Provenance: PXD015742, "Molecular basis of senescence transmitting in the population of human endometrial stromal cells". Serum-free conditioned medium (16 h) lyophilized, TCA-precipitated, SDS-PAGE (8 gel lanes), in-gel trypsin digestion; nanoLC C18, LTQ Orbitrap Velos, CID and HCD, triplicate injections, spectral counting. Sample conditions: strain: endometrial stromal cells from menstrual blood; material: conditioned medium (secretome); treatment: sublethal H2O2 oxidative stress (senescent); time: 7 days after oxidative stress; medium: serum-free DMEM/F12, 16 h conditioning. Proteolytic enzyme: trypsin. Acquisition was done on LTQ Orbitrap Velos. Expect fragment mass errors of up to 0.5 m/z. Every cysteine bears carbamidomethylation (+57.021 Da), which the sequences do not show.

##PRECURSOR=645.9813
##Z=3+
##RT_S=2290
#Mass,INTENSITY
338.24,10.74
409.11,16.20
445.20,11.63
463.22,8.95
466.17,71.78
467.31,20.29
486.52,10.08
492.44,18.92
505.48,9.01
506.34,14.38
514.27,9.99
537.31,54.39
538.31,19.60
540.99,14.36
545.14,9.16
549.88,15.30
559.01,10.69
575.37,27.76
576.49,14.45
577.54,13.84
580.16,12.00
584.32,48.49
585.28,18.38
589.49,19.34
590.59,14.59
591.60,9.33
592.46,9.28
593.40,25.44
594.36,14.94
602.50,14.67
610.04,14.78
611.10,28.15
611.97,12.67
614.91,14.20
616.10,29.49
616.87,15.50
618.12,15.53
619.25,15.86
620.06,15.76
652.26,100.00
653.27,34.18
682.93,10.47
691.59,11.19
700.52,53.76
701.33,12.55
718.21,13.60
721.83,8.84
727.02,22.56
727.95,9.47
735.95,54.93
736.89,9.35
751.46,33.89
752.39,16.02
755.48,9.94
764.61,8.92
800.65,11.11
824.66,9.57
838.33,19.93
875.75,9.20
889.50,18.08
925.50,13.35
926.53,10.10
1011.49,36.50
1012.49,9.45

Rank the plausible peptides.
ADGM(ox)LHISGLSSVDAGAYR (99%)

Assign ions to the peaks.
338.24 y2
409.11 y3
463.22 y9++
466.17 y4
467.31 y4 13C
506.34 b10++
537.31 y5
538.31 y5 13C
549.88 b11++
584.32 b12-H2O++ or y17+++
593.40 b12++
652.26 y6
653.27 y6 13C
700.52 b14++
735.95 b15++
751.46 y7
752.39 y7 13C
764.61 b16++ or y15-H2O++
838.33 y8
1011.49 b10
1012.49 b10 13C

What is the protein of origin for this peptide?
Matrix-remodeling-associated protein 5 (MXRA5, Q9NR99), residues 2597 to 2615.